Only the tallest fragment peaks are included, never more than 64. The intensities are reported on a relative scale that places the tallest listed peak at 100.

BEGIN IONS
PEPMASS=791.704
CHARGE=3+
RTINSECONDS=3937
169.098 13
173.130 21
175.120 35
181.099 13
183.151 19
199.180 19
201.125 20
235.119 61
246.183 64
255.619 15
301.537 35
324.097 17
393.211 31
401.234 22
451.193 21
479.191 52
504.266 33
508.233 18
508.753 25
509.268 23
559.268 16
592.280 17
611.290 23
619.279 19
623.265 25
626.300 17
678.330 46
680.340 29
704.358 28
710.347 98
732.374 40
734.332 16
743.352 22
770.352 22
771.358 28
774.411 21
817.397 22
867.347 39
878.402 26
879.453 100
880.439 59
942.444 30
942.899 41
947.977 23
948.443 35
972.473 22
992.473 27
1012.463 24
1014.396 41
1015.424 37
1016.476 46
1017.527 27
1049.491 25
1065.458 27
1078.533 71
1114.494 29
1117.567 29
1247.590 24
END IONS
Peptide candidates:
* (fo)-TDPHLC(cam)DFLETHFLDEEVK: more likely than not, 75%
Neutral mass: 2372.090 Da
Annotated peaks: y7 (879.45), y2 (246.18), b4 (479.19), y16++ (1016.48), b8 (1014.40), y6 (732.37), b7 (867.35), y4 (504.27), y9 (1117.57), y11++ (680.34), int(PHLC(cam)D) (623.27), y8++ (508.75), a4 (451.19), int(PHLC(cam)) (508.23), b5 (592.28)

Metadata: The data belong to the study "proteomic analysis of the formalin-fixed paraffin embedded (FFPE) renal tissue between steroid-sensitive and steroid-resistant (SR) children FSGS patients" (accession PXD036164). Organism: Homo sapiens. Recorded for this sample: material: kidney biopsy, formalin-fixed paraffin-embedded; clinical group: focal segmental glomerulosclerosis (children). The peptides result from digestion with trypsin. Fragmentation was carried out by HCD, with Q Exactive HF as the instrument.